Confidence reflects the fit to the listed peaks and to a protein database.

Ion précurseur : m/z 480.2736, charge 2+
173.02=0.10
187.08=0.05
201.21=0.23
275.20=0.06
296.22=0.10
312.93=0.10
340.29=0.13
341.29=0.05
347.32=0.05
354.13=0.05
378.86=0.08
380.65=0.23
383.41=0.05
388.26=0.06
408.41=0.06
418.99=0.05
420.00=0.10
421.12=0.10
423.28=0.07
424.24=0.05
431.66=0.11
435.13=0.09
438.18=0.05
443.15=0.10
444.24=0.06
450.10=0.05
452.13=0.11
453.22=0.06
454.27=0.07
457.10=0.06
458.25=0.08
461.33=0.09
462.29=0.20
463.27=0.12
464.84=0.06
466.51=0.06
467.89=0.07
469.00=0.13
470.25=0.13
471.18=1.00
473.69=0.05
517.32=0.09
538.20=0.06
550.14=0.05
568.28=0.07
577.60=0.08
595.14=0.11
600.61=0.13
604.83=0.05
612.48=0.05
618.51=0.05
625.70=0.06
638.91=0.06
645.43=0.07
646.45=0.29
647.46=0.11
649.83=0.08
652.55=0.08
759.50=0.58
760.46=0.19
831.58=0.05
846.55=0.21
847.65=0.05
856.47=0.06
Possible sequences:
- LSLEEIQK (near certain)
Modifications: none | Calculated mass: 958.5335 Da | Bond coverage: 6 of 7 | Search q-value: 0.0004 | Observed mass: 958.533 Da
Interpreted peaks:
b2 201.21
y2 275.20
b3-H2O 296.22
y3 388.26
parent-H2O(2+) 471.18
y4 517.32
y5 646.45
y5 M+1 647.46
y6 759.50
y6 M+1 760.46
y7 846.55
y7 M+1 847.65

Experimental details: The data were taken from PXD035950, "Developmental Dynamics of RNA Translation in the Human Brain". Species sampled: Homo sapiens. The sample: material: neurons. Proteins were subjected to digestion with trypsin. Spectra were recorded on LTQ Orbitrap Velos using CID fragmentation. MS2 resolution: low (0.5 m/z tolerance).